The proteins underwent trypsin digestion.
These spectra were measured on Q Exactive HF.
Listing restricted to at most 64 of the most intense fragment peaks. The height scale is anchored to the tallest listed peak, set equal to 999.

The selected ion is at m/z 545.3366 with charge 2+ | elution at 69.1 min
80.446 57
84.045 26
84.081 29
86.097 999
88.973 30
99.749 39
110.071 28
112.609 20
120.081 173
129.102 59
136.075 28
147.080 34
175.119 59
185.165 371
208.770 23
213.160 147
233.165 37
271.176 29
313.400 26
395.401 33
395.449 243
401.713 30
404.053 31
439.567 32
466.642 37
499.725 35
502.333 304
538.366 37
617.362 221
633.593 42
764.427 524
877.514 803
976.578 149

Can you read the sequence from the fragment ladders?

The neutral mass calculated from the precursor m/z 545.3366 and charge 2+ is 1088.659 Da.

We read the y series from the C-terminus, starting from water plus a proton (19.018):
y1 175.119: +156.101 = R
y? 502.333: +327.214 = a gap (residues unknown)
y? 617.362: +115.029 = D
y? 764.427: +147.065 = F
y? 877.514: +113.087 = L/I
y? 976.578: +99.064 = V
Going from the last y ion to the whole peptide (MH+): 113.09 = L/I

Result: LVLFD(327.214 Da)R, incomplete where a mass is shown. Mass does not tell L from I, so L stands for either.

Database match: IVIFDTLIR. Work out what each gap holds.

327.214 Da is TLI, whose residues add up to 327.216.
Whole peptide: calculated 1088.659 Da, measured 1088.659.

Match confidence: confident, 99%
Fragment annotation:
m/z 175.12: y1
m/z 502.33: y4
m/z 617.36: y5
m/z 764.43: y6
m/z 877.51: y7
m/z 976.58: y8
m/z 213.16: b2
m/z 271.18: y2-NH3
m/z 185.17: a2
m/z 86.10: imm. L/I
m/z 120.08: imm. F